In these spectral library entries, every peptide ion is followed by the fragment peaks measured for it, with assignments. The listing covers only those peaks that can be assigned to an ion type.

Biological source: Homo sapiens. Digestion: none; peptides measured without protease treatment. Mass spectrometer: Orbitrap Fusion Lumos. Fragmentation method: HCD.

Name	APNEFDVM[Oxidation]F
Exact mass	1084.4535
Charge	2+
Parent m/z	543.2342
m/z | norm. int. | annotation
120.08 | 100 | F immonium
166.09 | 84 | y1
169.10 | 14 | b2
249.12 | 32 | y2-64
313.12 | 19 | y2
341.15 | 20 | internal-PNE
412.18 | 17 | b4
603.24 | 16 | internal-PNEFD
674.28 | 80 | b6
756.33 | 17 | b7-17
773.35 | 63 | b7
853.37 | 18 | y7-64
Conf.: confident, 98%

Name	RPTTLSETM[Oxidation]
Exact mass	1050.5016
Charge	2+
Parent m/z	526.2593
m/z | norm. int. | annotation
166.05 | 99 | y1
249.09 | 17 | y2-18
267.10 | 62 | y2
434.73 | 12 | b8-18^2+
456.26 | 12 | b4
541.35 | 21 | a5
569.34 | 39 | b5
656.37 | 45 | b6
757.42 | 25 | a7
785.42 | 100 | b7
858.47 | 30 | a8
868.45 | 25 | b8-18
886.46 | 79 | b8
Conf.: confident, 99%

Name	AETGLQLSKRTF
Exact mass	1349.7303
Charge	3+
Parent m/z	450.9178
m/z | norm. int. | annotation
120.08 | 16 | F immonium
143.12 | 35 | internal-GL-28
159.08 | 11 | internal-TG
166.09 | 13 | y1
171.11 | 25 | internal-GL
173.09 | 96 | a2
201.09 | 48 | b2
214.16 | 5 | internal-LQ-28
242.15 | 13 | internal-LQ
254.15 | 6 | internal-TGL-18
272.16 | 11 | internal-TGL
299.17 | 9 | internal-GLQ
376.23 | 5 | y6^2+
400.22 | 13 | internal-TGLQ
423.23 | 14 | y3
431.25 | 17 | y7-18^2+
431.74 | 31 | y7-17^2+
440.26 | 23 | y7^2+
496.80 | 23 | y8^2+
525.31 | 63 | y9^2+
551.33 | 21 | y4
567.32 | 10 | y10-17^2+
575.83 | 100 | y10^2+
620.35 | 5 | y5-18
621.34 | 5 | y5-17
631.35 | 28 | y11-18^2+
638.36 | 82 | y5
640.36 | 15 | y11^2+
751.45 | 86 | y6
862.48 | 16 | y7-17
879.51 | 58 | y7
1049.61 | 5 | y9
Conf.: confident, 99%

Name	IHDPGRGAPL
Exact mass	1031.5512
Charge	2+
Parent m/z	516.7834
m/z | norm. int. | annotation
110.07 | 8 | H immonium
223.16 | 7 | a2
229.15 | 8 | y2
251.15 | 31 | b2
253.09 | 17 | internal-HD
311.18 | 1 | internal-PGR
348.17 | 2 | b3-18
366.18 | 22 | b3
402.71 | 2 | b8^2+
439.24 | 2 | internal-PGRGA
451.24 | 2 | b9^2+
460.24 | 46 | y9^2+
507.78 | 2 | p-18^2+
570.34 | 1 | y6
667.39 | 100 | y7
764.40 | 2 | y8-18
765.40 | 2 | y8-17
776.42 | 1 | a8
782.42 | 45 | y8
804.41 | 6 | b8
919.47 | 3 | y9
Conf.: confident, 99%

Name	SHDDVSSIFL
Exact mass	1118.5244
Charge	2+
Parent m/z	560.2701
m/z | norm. int. | annotation
120.08 | 100 | F immonium
132.10 | 19 | y1
225.10 | 7 | b2
279.17 | 34 | y2
485.71 | 6 | b9-18^2+
554.22 | 8 | b5
710.27 | 22 | b7-18
728.29 | 14 | b7
813.38 | 6 | a8
823.36 | 28 | b8-18
841.37 | 27 | b8
988.44 | 8 | b9
Conf.: confident, 99%

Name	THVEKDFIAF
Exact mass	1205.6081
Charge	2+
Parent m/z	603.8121
m/z | norm. int. | annotation
110.07 | 11 | H immonium
120.08 | 37 | F immonium
166.09 | 47 | y1
211.12 | 12 | a2
237.12 | 43 | y2
239.11 | 100 | b2
338.18 | 36 | b3
376.19 | 8 | internal-DFI
429.21 | 17 | b7^2+
467.22 | 12 | b4
485.75 | 12 | b8^2+
521.27 | 8 | b9^2+
553.29 | 13 | y9^2+
710.34 | 15 | b6
857.42 | 35 | b7
869.44 | 15 | y7
942.50 | 7 | a8
968.51 | 26 | y8
970.50 | 30 | b8
1041.54 | 10 | b9
Conf.: confident, 99%